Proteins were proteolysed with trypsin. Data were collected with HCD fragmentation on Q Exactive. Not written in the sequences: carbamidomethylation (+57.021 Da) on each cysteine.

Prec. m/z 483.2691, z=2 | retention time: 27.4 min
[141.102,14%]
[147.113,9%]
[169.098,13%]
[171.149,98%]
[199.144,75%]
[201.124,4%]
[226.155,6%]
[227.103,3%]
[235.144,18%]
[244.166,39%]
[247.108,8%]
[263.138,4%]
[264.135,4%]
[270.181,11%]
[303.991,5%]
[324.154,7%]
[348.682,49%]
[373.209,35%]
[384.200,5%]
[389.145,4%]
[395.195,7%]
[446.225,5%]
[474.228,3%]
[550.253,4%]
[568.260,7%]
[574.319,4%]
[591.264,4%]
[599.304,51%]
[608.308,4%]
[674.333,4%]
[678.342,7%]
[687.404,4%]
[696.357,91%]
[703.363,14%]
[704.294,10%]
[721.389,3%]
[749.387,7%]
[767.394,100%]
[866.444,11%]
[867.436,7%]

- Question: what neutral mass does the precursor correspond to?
  From (m/z − 1.00728) × 2 we get 964.524 Da.

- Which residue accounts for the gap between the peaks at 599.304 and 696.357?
  The gap amounts to 97.053; the matching residue is proline (P) at residue mass 97.053.

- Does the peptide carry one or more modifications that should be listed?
  No reportable modification.

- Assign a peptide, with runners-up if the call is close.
  VVAPPEPEK [highly likely]

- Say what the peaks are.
  - internal AP-CO, 141.102
- y1+, 147.113
- internal AP, 169.098
- a2+, 171.149
- b2+, 199.144
- internal PE, 227.103
- b3+, 270.181
- internal PPE, 324.154
- y6++, 348.682
- y3+, 373.209
- y7++, 384.200
- internal APPE, 395.195
- internal PPEPE, 550.253
- y5+, 599.304
- y6-H2O+, 678.342
- y6+, 696.357
- y7-H2O+, 749.387
- y7+, 767.394

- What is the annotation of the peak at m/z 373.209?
  Peak m/z 373.209 -> y3+: the last 3 residues (PEK), charge 1+.